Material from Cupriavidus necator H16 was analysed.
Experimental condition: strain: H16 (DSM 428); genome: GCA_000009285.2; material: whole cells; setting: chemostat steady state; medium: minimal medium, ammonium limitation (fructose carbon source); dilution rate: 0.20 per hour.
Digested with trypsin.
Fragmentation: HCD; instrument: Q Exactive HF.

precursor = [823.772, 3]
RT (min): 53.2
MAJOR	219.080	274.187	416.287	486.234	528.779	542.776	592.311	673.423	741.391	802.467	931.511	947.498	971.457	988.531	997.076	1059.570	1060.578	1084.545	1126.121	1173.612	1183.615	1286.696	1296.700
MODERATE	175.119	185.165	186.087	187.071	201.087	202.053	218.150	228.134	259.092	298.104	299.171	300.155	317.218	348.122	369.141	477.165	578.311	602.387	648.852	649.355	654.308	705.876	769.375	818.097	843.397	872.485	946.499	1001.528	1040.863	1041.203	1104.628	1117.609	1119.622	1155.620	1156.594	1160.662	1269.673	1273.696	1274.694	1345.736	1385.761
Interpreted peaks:
  218.150 y2 +AK
  317.218 y3 +V
  416.287 y4 +V
  602.387 y6 +SV
  673.423 y7 +A
  802.467 y8 +E
  931.511 y9 +E
  988.531 y10 +G
  1059.570 y11 +A
  1173.612 y12 +N
  1286.696 y13 +L
  1385.761 y14 +V
  997.076 y19^2+
  1126.121 y21^2+ +EE
  219.080 b2 +AM(ox)
  348.122 b3 +E
  477.165 b4 +E
  843.397 b7 +PLR
  971.457 b8 +Q
  486.234 b8^2+
  1084.545 b9 +I
  542.776 b9^2+
  1183.615 b10 +V
  592.311 b10^2+
  1296.700 b11 +L
  648.852 b11^2+
  705.876 b12^2+ +N
  741.391 b13^2+ +A
  1156.594 y12-NH3
  1269.673 y13-NH3
  1117.609 y21-NH3^2+
  1119.622 b10-CH4SO
  1155.620 a10
  818.097 parent-NH3^3+
  186.087 int NA
  187.071 int GE
  201.087 int EA
  228.134 int LN
  259.092 int EE
  299.171 int LNA
  649.355 b11^2+ isotope
  1060.578 y11 isotope
Assignment: AM(ox)EEPLRQIVLNAGEEASVVVAK
Conf.: 0.99
Other possibilities: nothing close
Molecular formula: C106H181N29O36S
Share of listed intensity explained: 76%
Bond coverage: 17 of 22
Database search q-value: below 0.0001
Organism: Cupriavidus necator
Measured neutral mass: 2468.294 Da